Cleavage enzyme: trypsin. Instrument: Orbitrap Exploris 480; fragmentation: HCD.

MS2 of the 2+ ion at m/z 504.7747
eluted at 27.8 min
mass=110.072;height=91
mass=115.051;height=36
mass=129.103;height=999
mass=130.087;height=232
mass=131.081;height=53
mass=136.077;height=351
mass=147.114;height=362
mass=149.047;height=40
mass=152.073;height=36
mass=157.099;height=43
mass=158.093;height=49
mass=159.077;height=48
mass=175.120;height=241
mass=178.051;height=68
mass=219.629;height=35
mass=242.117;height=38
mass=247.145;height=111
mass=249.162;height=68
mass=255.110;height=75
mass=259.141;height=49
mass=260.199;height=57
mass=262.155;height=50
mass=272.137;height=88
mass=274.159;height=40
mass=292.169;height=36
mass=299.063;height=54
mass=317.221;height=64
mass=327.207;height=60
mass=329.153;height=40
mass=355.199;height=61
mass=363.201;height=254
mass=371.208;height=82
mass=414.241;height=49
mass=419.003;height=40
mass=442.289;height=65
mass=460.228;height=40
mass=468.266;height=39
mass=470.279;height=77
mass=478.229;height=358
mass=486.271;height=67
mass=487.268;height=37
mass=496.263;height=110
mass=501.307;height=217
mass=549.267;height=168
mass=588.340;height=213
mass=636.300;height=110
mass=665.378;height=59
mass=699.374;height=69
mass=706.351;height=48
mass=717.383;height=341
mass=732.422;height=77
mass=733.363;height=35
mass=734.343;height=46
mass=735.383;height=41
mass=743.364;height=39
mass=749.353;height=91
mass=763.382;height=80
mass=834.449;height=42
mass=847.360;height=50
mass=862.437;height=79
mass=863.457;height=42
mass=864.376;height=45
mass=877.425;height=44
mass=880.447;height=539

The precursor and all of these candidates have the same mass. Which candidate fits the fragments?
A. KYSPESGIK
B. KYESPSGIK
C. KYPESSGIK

B

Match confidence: near certain, 99%
Ions assigned:
* 129.103 = y1-H2O
* 880.447 = y8
* 147.114 = y1
* 136.077 = imm(Y)
* 717.383 = y7
* 130.087 = y1-NH3
* 501.307 = y5
* 588.340 = y6
* 496.263 = prec-NH3 2+
* 749.353 = b7
* 862.437 = b8
* 699.374 = y7-H2O
* 317.221 = y3
* 355.199 = internal PSGI
* 260.199 = y2
* 274.159 = b2-H2O
* 242.117 = internal PSG
* 292.169 = b2